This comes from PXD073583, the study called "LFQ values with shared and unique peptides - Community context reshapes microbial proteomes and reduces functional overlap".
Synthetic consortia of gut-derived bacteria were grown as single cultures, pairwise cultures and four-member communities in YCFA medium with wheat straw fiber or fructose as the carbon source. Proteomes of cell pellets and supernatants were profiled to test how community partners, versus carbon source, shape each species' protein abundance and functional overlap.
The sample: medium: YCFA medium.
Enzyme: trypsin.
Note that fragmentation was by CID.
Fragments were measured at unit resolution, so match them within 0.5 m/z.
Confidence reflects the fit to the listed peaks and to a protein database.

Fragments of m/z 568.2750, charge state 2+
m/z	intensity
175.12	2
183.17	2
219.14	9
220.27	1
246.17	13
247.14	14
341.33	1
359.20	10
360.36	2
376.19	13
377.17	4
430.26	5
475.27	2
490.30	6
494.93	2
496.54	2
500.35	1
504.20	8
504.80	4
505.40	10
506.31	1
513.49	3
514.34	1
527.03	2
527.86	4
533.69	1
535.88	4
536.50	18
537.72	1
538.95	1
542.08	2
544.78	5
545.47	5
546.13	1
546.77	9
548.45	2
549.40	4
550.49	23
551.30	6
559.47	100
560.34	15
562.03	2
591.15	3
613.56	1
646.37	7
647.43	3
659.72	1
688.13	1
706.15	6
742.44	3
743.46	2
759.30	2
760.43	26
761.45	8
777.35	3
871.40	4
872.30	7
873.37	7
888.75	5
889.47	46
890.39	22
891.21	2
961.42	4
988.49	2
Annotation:
175.12	y_1
219.14	a_2
246.17	y_2
247.14	b_2
359.20	y_3
360.36	y_3 iso1
376.19	b_3
377.17	b_3 iso1
430.26	y_4
490.30	b_4
545.47	y_5
559.47	prec-H2O^2+
591.15	b_5
646.37	y_6
647.43	y_6 iso1
706.15	b_6
742.44	y_7-H2O
760.43	y_7
761.45	y_7 iso1
777.35	b_7
871.40	y_8-H2O
873.37	b_8-NH3
889.47	y_8
961.42	b_9
988.49	y_9
Leading candidate: M[Oxidation]VENTDAIAR
Confidence: secure
Runners-up: none found
PTMs: oxidation on M1
Molecular formula: C45H78N14O18S
Error: +1.3 ppm
Share of listed intensity explained: 62%
Cleavages seen: 9 of 9
Protein: Putative endopeptidase (SAMN02745229_03745, A0A1M6EM26)
Location: 233-242
Organism: Butyrivibrio fibrisolvens